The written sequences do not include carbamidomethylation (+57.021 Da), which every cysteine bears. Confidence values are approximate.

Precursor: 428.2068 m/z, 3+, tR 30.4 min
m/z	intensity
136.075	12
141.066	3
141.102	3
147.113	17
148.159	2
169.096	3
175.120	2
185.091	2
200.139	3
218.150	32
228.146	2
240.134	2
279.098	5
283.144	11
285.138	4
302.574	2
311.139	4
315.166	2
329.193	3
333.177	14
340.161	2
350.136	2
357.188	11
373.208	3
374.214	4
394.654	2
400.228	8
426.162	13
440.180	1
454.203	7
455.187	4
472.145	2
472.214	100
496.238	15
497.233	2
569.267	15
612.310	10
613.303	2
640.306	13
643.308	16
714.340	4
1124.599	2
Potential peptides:
* RAEDPAFYDAK (prob. 99%)
Modified residues: none; Theoretical neutral mass: 1281.5990 Da; Error: -0.3 ppm; Backbone bonds with an ion: 9 of 10; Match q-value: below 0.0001; Protein match: 3-methylmercaptopropionyl-CoA dehydrogenase (Rmet_0739, Q1LQF1); Protein's organism: Cupriavidus metallidurans; Residues whose order the peaks leave open: R1-A2
Interpreted peaks: 136.075 imm Y, 141.102 internal PA-CO, 147.113 y1, 169.096 internal PA, 200.139 y2-H2O, 218.150 y2, 228.146 b2, 279.098 internal YD, 283.144 internal FY-CO, 285.138 b5^2, 311.139 internal FY, 315.166 y3-H2O, 329.193 a3, 333.177 y3, 340.161 b3-NH3, 350.136 internal YDA, 357.188 b3, 426.162 internal FYD, 454.203 b4-H2O, 455.187 b4-NH3, 472.214 b4, 496.238 y4, 569.267 b5, 612.310 a6, 640.306 b6, 643.308 y5, 714.340 y6

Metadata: The sample material stems from Cupriavidus metallidurans CH34. Recorded for this sample: medium: Tris-buffered mineral salt medium with sodium gluconate. Protease for the digest: trypsin. Fragmentation was carried out by HCD, with Orbitrap Exploris 480 as the instrument.